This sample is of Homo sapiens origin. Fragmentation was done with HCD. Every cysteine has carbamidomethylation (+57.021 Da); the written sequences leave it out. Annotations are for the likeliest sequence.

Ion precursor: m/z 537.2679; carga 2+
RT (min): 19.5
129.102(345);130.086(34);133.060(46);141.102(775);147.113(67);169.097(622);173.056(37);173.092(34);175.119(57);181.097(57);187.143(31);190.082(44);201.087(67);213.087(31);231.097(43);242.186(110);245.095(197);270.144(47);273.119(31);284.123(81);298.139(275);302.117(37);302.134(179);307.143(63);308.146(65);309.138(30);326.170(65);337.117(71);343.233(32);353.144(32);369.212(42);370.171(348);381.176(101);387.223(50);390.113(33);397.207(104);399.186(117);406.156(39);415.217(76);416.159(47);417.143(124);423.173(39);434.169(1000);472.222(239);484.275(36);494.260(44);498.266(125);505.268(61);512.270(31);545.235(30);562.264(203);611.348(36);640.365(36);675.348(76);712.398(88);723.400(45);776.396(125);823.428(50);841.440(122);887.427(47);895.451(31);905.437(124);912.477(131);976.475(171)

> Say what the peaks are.
133.060 y1; 190.082 y2; 337.117 y3; 434.169 y4; 562.264 y5; 675.348 y6; 776.396 y7; 905.437 y8; 976.475 y9; 169.097 b2; 298.139 b3; 399.186 b4; 512.270 b5; 640.365 b6; 369.212 b7^2; 173.056 y2-NH3; 370.171 y4-CH4SO; 416.159 y4-H2O; 417.143 y4-NH3; 498.266 y5-CH4SO; 545.235 y5-NH3; 273.119 y5-NH3^2; 611.348 y6-CH4SO; 712.398 y7-CH4SO; 841.440 y8-CH4SO; 887.427 y8-H2O; 912.477 y9-CH4SO; 381.176 b4-H2O; 494.260 b5-H2O; 141.102 a2; 270.144 a3; 484.275 a5; 505.268 prec-CH4SO^2; 173.092 internal AE-CO; 201.087 internal AE; 213.087 internal ET-H2O; 231.097 internal ET; 242.186 internal LK; 245.095 internal PM[Oxidation]; 284.123 internal AET-H2O; 302.117 internal PM[Oxidation]G; 302.134 internal AET; 343.233 internal TLK; 415.217 internal AETL

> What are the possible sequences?
PAETLKPM[Oxidation]GN (confidence 99%)

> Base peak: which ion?
m/z 434.169 corresponds to y4, i.e. the last 4 residues (PMGN), charge 1+.